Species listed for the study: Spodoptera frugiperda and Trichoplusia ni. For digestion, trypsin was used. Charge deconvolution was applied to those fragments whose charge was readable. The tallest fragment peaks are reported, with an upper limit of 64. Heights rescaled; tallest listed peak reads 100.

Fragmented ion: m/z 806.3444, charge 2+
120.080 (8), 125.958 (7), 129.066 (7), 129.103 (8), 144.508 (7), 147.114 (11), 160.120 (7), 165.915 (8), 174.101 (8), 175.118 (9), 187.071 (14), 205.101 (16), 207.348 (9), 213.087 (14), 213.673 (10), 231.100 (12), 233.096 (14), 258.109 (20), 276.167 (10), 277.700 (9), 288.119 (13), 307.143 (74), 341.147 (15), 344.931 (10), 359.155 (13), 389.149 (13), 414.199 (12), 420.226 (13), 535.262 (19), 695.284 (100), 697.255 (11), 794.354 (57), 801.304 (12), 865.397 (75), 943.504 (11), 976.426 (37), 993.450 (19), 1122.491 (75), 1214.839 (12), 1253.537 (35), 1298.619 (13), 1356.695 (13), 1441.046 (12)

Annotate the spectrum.
mz,ion
147.11,y1 +K
307.14,y2 +C(cam)
420.23,y3 +I
535.26,y4 +D
695.28,y5 +C(cam)
794.35,y6 +V
865.40,y7 +A
993.45,y8 +Q
1122.49,y9 +E
1253.54,y10 +M
129.07,b2 +AG
258.11,b3 +E
359.16,b4 +T
129.10,y1-H2O
976.43,y8-NH3
341.15,b4-H2O
801.30,b8-NH3
187.07,internal-GE
205.10,internal-TM-CO
213.09,internal-ET-H2O
231.10,internal-ET
233.10,internal-TM
288.12,internal-GET
389.15,internal-MEQ

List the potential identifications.
AGETMEQAVC(cam)DIC(cam)K
Assignment confidence: 0.99

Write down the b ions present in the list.
b2, b3 and b4.

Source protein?
Uridine kinase (LOC118272745, A0A9R0DLR8, Spodoptera frugiperda), residues 420 to 433 (not unique: other genes encoding it, 1).

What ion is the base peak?
The peak at m/z 695.284 is assigned to y5, which represents the last 5 residues (CDICK), charge 1+.